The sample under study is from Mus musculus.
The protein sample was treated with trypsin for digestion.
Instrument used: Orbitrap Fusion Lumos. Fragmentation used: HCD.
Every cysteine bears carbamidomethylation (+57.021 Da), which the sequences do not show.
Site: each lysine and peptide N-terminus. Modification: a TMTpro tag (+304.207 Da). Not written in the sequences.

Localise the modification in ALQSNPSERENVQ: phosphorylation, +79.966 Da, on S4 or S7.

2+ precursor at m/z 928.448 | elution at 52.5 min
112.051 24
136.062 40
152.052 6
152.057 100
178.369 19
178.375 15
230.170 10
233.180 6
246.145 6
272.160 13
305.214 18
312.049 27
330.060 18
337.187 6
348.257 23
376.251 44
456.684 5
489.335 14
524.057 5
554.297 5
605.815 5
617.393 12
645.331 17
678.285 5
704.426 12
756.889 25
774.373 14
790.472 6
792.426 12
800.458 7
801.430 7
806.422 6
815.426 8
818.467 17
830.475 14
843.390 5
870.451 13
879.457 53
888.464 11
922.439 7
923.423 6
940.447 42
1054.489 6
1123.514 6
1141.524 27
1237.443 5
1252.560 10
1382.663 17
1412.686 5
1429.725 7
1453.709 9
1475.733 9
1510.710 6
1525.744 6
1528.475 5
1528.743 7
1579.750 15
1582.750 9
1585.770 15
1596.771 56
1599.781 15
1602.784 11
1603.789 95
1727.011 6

The evidence from b4 at 704.426 and b5 at 818.467 fits S7 and not S4. The location is S7: ALQSNPS[+79.9663]ERENVQ.

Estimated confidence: firm, 99%
Peak labels: 246.145 [y2 +VQ]; 645.331 [y5 +REN]; 774.373 [y6 +E]; 376.251 [b1 +A]; 489.335 [b2 +L]; 617.393 [b3 +Q]; 704.426 [b4 +S]; 818.467 [b5 +N]; 843.390 [y7-H3PO4]; 940.447 [y8-H3PO4]; 1054.489 [y9-H3PO4]; 1141.524 [y10-H3PO4]; 1382.663 [y12-H3PO4]; 800.458 [b5-H2O]; 756.889 [b11-H3PO4²⁺]; 806.422 [b12-H3PO4²⁺]; 348.257 [a1]; 790.472 [a5]; 879.457 [precursor-H3PO4²⁺]; 305.214 [intact tag]